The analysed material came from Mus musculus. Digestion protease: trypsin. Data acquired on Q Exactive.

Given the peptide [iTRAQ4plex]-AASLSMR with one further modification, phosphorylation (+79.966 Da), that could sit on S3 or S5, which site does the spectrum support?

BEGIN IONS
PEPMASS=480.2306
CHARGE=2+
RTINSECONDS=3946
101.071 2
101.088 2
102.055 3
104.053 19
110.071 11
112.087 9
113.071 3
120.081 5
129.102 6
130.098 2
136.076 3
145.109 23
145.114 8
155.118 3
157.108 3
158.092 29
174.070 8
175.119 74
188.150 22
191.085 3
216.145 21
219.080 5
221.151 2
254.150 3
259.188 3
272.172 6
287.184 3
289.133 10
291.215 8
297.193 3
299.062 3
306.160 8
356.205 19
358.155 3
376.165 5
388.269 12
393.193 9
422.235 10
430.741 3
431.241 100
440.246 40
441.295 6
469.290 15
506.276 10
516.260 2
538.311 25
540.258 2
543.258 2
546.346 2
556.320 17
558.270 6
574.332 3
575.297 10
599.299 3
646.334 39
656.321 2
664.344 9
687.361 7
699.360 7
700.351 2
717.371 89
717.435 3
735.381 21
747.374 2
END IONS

y3 at 393.193 and y4 at 506.276: consistent with S3, not with S5. With the modification at S3, the peptide reads [iTRAQ4plex]-AAS[Phospho]LSMR.

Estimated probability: 99%
Peak identities:
m/z 104.053: imm(M)
m/z 112.087: imm(R-17)
m/z 145.109: tag ion
m/z 157.108: y1-18
m/z 158.092: y1-17
m/z 175.119: y1
m/z 188.150: a1
m/z 191.085: internal-SM-28
m/z 216.145: b1
m/z 219.080: internal-SM
m/z 259.188: a2
m/z 287.184: b2
m/z 289.133: y2-17
m/z 306.160: y2
m/z 356.205: b3-98
m/z 376.165: y3-17
m/z 393.193: y3
m/z 431.241: parent-98^2
m/z 469.290: b4-98
m/z 506.276: y4
m/z 556.320: b5-98
m/z 575.297: y5-98
m/z 646.334: y6-98
m/z 687.361: b6-98